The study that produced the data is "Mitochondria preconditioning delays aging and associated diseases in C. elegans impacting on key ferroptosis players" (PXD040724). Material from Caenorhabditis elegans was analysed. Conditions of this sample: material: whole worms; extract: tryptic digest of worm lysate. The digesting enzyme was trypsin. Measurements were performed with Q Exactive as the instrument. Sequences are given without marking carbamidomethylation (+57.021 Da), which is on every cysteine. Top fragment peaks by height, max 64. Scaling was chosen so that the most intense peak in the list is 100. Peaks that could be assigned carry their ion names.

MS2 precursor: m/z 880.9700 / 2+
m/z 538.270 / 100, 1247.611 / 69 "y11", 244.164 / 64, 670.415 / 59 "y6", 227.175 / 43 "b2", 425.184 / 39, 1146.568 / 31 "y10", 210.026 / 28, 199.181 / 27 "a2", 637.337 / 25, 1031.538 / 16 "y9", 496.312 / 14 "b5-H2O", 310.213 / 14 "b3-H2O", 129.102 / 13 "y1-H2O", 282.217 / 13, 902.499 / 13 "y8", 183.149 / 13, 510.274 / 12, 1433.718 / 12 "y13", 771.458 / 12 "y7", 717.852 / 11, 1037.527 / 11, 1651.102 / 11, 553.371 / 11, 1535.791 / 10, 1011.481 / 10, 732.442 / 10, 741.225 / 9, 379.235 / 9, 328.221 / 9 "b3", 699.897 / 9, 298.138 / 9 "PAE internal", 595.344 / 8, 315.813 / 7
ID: LLTSVTDEMTPAEILK (prob. 99%)
Chemical formula: C77H133N17O27S; Calculated monoisotopic mass: 1759.9278 Da; Mass error: -1.3 ppm; Backbone bonds with an ion: 8 of 15; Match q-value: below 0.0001; Organism: Caenorhabditis elegans; Precursor neutral mass: 1759.925 Da; Order taken from the database: S4-V5, P11-K16